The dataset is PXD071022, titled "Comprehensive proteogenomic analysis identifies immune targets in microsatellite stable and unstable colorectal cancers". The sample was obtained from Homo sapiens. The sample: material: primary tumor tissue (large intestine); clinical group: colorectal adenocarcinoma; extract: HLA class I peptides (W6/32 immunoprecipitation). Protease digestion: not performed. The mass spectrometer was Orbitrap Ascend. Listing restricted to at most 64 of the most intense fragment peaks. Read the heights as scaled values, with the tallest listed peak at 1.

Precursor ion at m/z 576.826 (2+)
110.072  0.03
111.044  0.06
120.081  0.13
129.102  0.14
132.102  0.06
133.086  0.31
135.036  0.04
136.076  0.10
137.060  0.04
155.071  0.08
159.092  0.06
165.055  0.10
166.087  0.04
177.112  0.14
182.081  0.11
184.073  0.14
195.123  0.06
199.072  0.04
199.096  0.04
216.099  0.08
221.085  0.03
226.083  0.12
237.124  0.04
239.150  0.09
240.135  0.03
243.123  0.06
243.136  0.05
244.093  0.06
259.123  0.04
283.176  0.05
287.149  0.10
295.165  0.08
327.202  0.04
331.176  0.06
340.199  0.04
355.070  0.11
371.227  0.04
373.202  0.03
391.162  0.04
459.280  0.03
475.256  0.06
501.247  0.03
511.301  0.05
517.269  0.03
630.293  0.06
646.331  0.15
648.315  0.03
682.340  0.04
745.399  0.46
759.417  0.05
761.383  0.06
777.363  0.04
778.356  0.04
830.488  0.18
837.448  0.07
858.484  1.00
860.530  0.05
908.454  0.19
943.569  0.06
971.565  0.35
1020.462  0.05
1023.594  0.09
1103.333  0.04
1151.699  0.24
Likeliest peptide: EPRKAYLIY
Confidence: 95%
Other possibilities: FRNVEVLIY, probability 5%
Modifications: none; Molecular formula: C55H85N13O14; Share of listed intensity explained: 40%; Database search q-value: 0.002; Protein match: Receptor-type tyrosine-protein phosphatase U (PTPRU, Q92729); Location: 697-705; Neutral mass: 1151.637 Da
Ion assignments (top candidate): imm. Y = 136.08 | y(1) = 182.08 | y(2) = 295.17 | b(6)++ = 373.20 | b(4) = 511.30 | b(6) = 745.40 | a(7) = 830.49 | b(7) = 858.48 | a(8) = 943.57 | b(8) = 971.57 | y(8) = 1023.59